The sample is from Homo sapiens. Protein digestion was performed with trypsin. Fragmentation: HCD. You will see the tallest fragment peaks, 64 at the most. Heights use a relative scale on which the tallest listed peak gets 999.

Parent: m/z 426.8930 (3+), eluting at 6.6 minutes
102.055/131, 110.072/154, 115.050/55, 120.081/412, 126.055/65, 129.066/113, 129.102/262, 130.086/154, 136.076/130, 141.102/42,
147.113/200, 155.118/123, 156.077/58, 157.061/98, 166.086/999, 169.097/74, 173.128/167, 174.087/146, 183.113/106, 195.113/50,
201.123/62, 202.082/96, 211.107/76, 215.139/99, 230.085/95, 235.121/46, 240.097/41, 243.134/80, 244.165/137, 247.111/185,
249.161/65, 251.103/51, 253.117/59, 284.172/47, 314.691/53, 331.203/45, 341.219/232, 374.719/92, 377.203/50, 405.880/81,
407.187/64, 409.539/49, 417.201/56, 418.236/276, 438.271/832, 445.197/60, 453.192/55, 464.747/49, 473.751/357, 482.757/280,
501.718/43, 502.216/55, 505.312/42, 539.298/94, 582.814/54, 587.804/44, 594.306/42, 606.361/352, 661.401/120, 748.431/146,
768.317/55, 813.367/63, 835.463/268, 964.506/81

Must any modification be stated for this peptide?
No.

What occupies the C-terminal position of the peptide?
K = lysine.

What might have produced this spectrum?
NSLESSGVRTTK
Assignment confidence: confident, 99%

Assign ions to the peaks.
102.055 = E immonium, 129.102 = y1-H2O+, 130.086 = y1-NH3+, 147.113 = y1+, 174.087 = a2+, 202.082 = b2+, 331.203 = y6++, 374.719 = y7++, 417.201 = internal-SLES, 418.236 = y8++, 473.751 = y9-H2O++, 482.757 = y9++, 505.312 = y4+, 539.298 = y10++, 582.814 = y11++, 661.401 = y6+, 748.431 = y7+, 835.463 = y8+, 964.506 = y9+

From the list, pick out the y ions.
y1, y4, y6, y7, y8, y9, y10 and y11.

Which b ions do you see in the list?
b2.

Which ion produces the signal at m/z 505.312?
m/z 505.312 represents y4+, namely the last 4 residues (RTTK), charge 1+.